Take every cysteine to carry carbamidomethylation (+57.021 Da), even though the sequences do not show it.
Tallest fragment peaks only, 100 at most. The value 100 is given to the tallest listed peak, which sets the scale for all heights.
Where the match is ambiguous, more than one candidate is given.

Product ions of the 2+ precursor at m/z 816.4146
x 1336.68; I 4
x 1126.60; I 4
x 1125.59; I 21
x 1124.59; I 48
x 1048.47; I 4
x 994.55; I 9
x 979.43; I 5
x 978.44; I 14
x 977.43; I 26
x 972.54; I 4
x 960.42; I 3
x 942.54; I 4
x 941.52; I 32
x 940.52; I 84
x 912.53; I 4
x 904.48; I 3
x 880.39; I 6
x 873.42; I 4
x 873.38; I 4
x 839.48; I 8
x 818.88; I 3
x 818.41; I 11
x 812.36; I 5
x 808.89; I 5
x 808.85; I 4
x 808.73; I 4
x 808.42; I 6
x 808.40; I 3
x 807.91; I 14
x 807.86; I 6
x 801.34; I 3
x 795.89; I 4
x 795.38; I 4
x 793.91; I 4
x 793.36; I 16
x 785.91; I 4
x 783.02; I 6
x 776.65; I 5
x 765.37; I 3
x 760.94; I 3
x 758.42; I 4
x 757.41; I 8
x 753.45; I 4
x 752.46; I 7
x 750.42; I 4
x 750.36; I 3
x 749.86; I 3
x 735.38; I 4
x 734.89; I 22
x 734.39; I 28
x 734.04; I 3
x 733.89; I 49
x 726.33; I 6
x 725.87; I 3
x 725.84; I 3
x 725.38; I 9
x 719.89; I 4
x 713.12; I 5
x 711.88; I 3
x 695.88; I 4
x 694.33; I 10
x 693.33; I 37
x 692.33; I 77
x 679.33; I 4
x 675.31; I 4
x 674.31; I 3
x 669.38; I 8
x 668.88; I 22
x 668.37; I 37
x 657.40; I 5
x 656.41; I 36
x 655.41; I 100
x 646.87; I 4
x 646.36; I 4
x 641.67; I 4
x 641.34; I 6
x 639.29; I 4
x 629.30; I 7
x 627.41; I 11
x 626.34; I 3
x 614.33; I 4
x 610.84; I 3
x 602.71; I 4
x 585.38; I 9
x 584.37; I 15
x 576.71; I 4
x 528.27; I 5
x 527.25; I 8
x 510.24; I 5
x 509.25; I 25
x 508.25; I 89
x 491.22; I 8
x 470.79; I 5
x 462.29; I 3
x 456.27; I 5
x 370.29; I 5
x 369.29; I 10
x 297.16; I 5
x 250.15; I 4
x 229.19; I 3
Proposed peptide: RIVSQAPSTPSPNMF (prob. 99%)
PTMs: none | Calculated mass: 1630.8137 Da | Precursor error: +0.6 ppm | Share of listed intensity explained: 66% | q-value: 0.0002 | Order taken from the database: R1-V3, P10-S11, P12-N13
Peak identities:
- y_2, 297.16
- y_4, 508.25
- y_6, 692.33
- y_7, 793.36
- y_8, 880.39
- y_9, 977.43
- y_10, 1048.47
- b_3, 369.29
- b_4, 456.27
- b_5, 584.37
- b_6, 655.41
- b_7, 752.46
- b_8, 839.48
- b_9, 940.52
- b_11, 1124.59
- b_13++, 668.37
- b_14++, 733.89
- y_4-NH3, 491.22
- y_6-H2O, 674.31
- y_6-NH3, 675.31
- y_9-NH3, 960.42
- a_6, 627.41
- a_9, 912.53
- y_4 isotope, 509.25
- b_6 isotope, 656.41
- y_6 isotope, 693.33
- b_7 isotope, 753.45
- b_9 isotope, 941.52
- y_9 isotope, 978.44
- b_11 isotope, 1125.59

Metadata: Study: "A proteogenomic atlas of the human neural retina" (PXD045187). The sample derives from Homo sapiens. The sample: material: neural retina; clinical group: healthy (no visual impairment). Digestion was done with chymotrypsin. Recorded on timsTOF Pro 2. Fragments were measured at unit resolution, so match them within 0.5 m/z.